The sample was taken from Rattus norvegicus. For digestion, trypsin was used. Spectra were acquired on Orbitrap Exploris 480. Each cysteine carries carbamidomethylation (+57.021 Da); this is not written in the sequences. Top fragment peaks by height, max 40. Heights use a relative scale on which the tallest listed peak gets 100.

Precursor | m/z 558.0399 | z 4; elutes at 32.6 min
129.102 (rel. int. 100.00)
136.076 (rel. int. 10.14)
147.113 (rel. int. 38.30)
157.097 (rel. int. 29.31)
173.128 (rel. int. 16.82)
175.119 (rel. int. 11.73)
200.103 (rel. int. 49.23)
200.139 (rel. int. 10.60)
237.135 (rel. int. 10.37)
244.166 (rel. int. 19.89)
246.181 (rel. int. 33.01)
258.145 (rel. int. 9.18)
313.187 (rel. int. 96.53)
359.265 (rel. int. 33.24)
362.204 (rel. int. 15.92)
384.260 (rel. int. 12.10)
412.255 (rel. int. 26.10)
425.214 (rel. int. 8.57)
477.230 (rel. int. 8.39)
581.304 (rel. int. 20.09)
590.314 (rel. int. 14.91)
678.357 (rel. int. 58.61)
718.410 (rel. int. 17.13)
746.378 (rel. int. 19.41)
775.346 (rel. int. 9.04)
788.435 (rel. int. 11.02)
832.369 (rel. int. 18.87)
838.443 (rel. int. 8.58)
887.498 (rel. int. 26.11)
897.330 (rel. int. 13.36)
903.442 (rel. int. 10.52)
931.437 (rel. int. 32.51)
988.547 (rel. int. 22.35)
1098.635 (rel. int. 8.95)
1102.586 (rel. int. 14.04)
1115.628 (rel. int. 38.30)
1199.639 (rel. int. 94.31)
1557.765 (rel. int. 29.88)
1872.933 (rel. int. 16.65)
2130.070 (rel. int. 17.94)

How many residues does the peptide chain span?
22 residues.

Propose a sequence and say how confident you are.
#1 VGSLDNAHHVPGGGNVKIDSQK - 0.99

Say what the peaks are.
129.102 = a2; 1199.639 = y12; 147.113 = y1; 931.437 = b9; 157.097 = b2; 988.547 = y9; 2130.070 = y21; 718.410 = y6; 1872.933 = y18; 362.204 = y3; 590.314 = y5; 1102.586 = y11; 903.442 = a9; 237.135 = internal HV; 258.145 = y2-NH3; 477.230 = y4

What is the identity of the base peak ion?
mz=129.102; ion=a2; description=the first 2 residues (VG), charge 1+, minus CO